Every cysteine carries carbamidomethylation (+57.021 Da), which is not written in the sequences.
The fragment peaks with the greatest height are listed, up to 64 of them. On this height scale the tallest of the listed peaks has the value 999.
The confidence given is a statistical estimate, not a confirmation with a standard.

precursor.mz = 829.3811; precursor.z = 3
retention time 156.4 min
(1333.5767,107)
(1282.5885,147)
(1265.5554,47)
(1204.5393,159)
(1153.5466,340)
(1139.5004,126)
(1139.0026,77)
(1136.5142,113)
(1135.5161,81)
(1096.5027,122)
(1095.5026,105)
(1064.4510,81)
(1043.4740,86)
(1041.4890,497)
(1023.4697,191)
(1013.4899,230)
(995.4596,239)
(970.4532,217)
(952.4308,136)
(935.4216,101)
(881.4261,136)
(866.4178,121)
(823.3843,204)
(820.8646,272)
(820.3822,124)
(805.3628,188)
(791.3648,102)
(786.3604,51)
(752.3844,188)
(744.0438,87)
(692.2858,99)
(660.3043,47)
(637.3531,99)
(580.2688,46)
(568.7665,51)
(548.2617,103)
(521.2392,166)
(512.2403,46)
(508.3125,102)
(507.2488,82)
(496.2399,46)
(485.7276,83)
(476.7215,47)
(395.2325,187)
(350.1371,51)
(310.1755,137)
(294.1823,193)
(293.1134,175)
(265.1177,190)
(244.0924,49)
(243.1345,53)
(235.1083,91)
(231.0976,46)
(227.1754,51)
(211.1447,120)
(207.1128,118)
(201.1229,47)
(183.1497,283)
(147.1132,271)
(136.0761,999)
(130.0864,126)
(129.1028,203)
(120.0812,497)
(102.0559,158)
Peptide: EYCRTLFAYEGTNEDELTFK (confidence 0.99)
Formula: C110H160N26O38S
Monoisotopic mass: 2485.1108 Da
Matched intensity: 78%
Bond coverage: 16 of 19
Organism: Homo sapiens
Observed mass: 2485.121 Da
Order not shown by the fragments: C3-L6
Peak assignments:
(1333.5767,107) = b_10
(1282.5885,147) = y_11
(1265.5554,47) = y_11-NH3
(1204.5393,159) = b_9
(1153.5466,340) = y_10
(1139.5004,126) = ?
(1139.0026,77) = ?
(1136.5142,113) = y_10-NH3
(1135.5161,81) = y_10-H2O
(1096.5027,122) = y_9
(1095.5026,105) = ?
(1064.4510,81) = ?
(1043.4740,86) = ?
(1041.4890,497) = b_8
(1023.4697,191) = b_8-H2O
(1013.4899,230) = a_8
(995.4596,239) = y_8
(970.4532,217) = b_7
(952.4308,136) = b_7-H2O
(935.4216,101) = ?
(881.4261,136) = y_7
(866.4178,121) = ?
(823.3843,204) = b_6
(820.8646,272) = ?
(820.3822,124) = ?
(805.3628,188) = b_6-H2O
(791.3648,102) = ?
(786.3604,51) = y_19(3+)
(752.3844,188) = y_6
(744.0438,87) = ?
(692.2858,99) = b_5-H2O
(660.3043,47) = ?
(637.3531,99) = y_5
(580.2688,46) = ?
(568.7665,51) = y_10-NH3(2+)
(548.2617,103) = ?
(521.2392,166) = b_8(2+)
(512.2403,46) = b_8-H2O(2+)
(508.3125,102) = y_4
(507.2488,82) = ?
(496.2399,46) = ?
(485.7276,83) = b_7(2+)
(476.7215,47) = b_7-H2O(2+)
(395.2325,187) = y_3
(350.1371,51) = internal YEG
(310.1755,137) = y_5-H2O(2+)
(294.1823,193) = y_2
(293.1134,175) = b_2
(265.1177,190) = a_2
(244.0924,49) = internal NE
(243.1345,53) = internal EL
(235.1083,91) = internal AY
(231.0976,46) = ?
(227.1754,51) = ?
(211.1447,120) = ?
(207.1128,118) = internal AY-CO
(201.1229,47) = ?
(183.1497,283) = ?
(147.1132,271) = y_1
(136.0761,999) = immonium Y
(130.0864,126) = y_1-NH3
(129.1028,203) = y_1-H2O
(120.0812,497) = immonium F
(102.0559,158) = a_1

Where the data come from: The specimen is from Homo sapiens. Experimental condition: material: colorectal tissue, microdissected cells (FFPE); clinical group: adenoma. The protein sample was treated with trypsin for digestion. Dissociation method: HCD.